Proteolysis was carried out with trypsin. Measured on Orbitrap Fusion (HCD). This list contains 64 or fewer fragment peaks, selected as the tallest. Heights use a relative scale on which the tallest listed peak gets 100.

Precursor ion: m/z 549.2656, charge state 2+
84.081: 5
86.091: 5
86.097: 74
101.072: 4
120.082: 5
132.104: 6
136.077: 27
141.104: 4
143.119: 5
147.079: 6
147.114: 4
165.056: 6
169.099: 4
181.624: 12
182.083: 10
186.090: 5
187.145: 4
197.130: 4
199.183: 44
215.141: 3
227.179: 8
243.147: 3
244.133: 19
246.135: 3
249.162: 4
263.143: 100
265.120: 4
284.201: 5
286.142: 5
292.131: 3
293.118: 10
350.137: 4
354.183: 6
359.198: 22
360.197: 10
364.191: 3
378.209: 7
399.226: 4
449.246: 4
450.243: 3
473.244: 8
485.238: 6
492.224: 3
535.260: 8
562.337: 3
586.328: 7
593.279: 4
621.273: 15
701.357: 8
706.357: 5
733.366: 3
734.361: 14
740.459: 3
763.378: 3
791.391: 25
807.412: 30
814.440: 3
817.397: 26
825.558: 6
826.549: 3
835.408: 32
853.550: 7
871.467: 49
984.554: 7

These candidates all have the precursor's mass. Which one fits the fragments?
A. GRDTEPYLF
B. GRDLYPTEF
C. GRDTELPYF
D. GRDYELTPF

Answer: D
Ion matches (b and y): 0 for A, 0 for B, 0 for C and 6 for D.

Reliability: strong, 95%
Interpreted peaks: 86.097 (Imm-L/I), 120.082 (Imm-F), 136.077 (Imm-Y), 187.145 (LT-CO internal), 197.130 (LT-H2O internal), 215.141 (LT internal), 263.143 (y2), 265.120 (YE-CO internal), 293.118 (YE internal), 364.191 (y3), 492.224 (b4), 593.279 (a5), 621.273 (b5), 734.361 (b6), 807.412 (a7), 817.397 (b7-H2O), 835.408 (b7)